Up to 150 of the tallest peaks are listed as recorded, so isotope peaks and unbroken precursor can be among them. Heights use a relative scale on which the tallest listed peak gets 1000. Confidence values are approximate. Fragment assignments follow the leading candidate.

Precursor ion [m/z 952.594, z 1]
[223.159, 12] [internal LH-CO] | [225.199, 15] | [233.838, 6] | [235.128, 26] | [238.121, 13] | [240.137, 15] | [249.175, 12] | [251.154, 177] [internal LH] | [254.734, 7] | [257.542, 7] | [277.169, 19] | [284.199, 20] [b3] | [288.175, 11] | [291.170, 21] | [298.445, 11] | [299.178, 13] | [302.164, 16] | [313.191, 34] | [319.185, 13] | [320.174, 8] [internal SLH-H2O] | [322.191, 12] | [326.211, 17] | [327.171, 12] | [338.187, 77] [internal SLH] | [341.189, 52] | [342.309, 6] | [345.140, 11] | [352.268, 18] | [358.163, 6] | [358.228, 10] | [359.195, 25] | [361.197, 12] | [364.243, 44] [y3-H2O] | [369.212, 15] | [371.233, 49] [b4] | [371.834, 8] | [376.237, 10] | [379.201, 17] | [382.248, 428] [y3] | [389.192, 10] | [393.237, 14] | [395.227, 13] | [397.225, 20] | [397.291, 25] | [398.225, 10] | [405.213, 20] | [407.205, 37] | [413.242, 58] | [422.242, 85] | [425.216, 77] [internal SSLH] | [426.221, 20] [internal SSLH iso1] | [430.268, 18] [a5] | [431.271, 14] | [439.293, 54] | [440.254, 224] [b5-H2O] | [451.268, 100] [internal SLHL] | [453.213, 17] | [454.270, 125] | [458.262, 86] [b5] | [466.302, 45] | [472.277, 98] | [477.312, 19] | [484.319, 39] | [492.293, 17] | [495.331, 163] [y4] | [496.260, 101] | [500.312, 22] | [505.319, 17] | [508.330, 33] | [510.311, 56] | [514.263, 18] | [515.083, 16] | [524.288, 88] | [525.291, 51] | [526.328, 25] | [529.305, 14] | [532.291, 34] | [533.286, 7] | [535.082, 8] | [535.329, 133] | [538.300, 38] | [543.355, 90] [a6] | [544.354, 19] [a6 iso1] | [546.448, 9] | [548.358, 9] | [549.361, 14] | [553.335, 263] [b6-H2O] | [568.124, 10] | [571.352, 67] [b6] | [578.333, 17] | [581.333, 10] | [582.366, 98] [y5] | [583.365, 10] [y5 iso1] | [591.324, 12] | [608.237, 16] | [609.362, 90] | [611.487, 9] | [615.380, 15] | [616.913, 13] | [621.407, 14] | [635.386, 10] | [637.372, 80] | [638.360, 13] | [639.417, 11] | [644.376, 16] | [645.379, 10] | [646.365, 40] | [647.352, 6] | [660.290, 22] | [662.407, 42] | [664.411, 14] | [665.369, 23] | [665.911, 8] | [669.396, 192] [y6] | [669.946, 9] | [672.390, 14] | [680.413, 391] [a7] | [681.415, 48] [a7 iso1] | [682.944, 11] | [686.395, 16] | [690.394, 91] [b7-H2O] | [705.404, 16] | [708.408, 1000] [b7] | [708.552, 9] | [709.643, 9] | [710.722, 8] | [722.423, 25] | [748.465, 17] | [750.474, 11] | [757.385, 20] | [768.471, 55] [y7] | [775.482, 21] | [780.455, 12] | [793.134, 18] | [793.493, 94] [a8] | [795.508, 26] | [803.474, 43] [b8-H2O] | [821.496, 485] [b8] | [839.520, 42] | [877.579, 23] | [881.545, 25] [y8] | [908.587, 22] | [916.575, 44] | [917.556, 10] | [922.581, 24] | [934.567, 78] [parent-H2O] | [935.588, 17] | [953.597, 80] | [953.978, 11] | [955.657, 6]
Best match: ALVSSLHLL 99%
PTMs: none
Intensity explained: 61%
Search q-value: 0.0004
Protein match: Coatomer subunit gamma-1 (COPG1, Q9Y678)
Species: Homo sapiens
Measured neutral mass: 951.587 Da
Order taken from the database: none

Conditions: Derived from Homo sapiens. The sample: material: pancreatic islets; clinical group: non-diabetic donor; treatment: none (untreated); extract: HLA class I-bound peptides (W6/32 immunoprecipitation). Keep in mind that nobody digested this sample with a protease before measuring it. The peptides were measured on timsTOF SCP.